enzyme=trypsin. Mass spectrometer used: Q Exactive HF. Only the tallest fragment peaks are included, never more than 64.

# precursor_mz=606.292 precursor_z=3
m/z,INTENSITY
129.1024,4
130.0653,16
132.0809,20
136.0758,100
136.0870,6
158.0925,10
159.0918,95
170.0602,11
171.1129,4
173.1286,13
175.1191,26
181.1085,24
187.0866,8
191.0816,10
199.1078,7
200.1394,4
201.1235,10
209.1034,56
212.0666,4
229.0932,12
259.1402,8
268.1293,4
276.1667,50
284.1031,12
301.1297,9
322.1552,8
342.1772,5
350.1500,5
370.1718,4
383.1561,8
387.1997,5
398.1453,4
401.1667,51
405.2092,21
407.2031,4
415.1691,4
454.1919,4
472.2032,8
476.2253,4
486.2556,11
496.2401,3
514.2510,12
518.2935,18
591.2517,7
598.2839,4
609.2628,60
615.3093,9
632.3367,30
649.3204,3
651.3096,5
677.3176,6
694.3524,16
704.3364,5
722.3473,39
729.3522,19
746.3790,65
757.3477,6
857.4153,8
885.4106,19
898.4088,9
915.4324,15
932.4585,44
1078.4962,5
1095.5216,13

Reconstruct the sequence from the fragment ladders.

With m/z 606.292 and charge 3+, the precursor has a neutral mass of 1815.854 Da.

y series | from C-terminus | start H2O + H+ (19.018):
y1 175.1191: +156.1013 = R
y2 276.1667: +101.0476 = T
y3 405.2092: +129.0425 = E
y4 518.2935: +113.0843 = L/I
y5 632.3367: +114.0432 = N
y6 746.3790: +114.0423 = N
y7 932.4585: +186.0795 = W
y8 1095.5216: +163.0631 = Y
From the final y ion to the full peptide (MH+): 721.34 = a gap (residues unknown)

Reading the b ions from the N-terminus, with a proton (1.007) as the start:
b2 209.1034: +208.0961 = a gap that may be A + H (this step gives no order)
b4 407.2031: +198.0997 = a gap that may be P + T (this step gives no order)
b6 609.2628: +202.0597 = a gap that may be A + M, or D + S (this step gives no order)
b7 722.3473: +113.0845 = L/I
b8 885.4106: +163.0633 = Y

So far the sequence reads {208.0961}{198.0997}{202.0597}LYWNNLETR, with masses in place of the unread parts. L stands for leucine or isoleucine, which have the same mass.

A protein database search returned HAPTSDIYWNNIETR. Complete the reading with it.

208.0961 = HA (calculated 208.096)
198.0997 = PT (calculated 198.100)
202.0597 = SD (calculated 202.059)
Its calculated mass is 1815.854 Da, and the precursor gives 1815.854.

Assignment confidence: near certain, 99%
Fragment annotation:
* 136.0758 = Y immonium
* 159.0918 = W immonium
* 746.3790 = y6
* 609.2628 = b6
* 209.1034 = b2
* 401.1667 = PTSD internal
* 276.1667 = y2
* 932.4585 = y7
* 722.3473 = b7
* 632.3367 = y5
* 175.1191 = y1
* 181.1085 = a2
* 405.2092 = y3
* 729.3522 = y6-NH3
* 885.4106 = b8
* 518.2935 = y4
* 694.3524 = a7
* 915.4324 = y7-NH3
* 1095.5216 = y8
* 514.2510 = PTSDI internal
* 229.0932 = NN internal
* 158.0925 = y1-NH3
* 301.1297 = WN internal
* 615.3093 = y5-NH3
* 259.1402 = y2-NH3
* 857.4153 = a8
* 322.1552 = YW-CO internal
* 199.1078 = PT internal
* 591.2517 = b6-H2O
* 677.3176 = PTSDIY internal
* 704.3364 = b7-H2O
* 342.1772 = NNI internal
* 1078.4962 = y8-NH3
* 350.1500 = YW internal
* 387.1997 = y3-H2O
* 171.1129 = PT-CO internal
* 476.2253 = b5-H2O
* 407.2031 = b4
* 415.1691 = WNN internal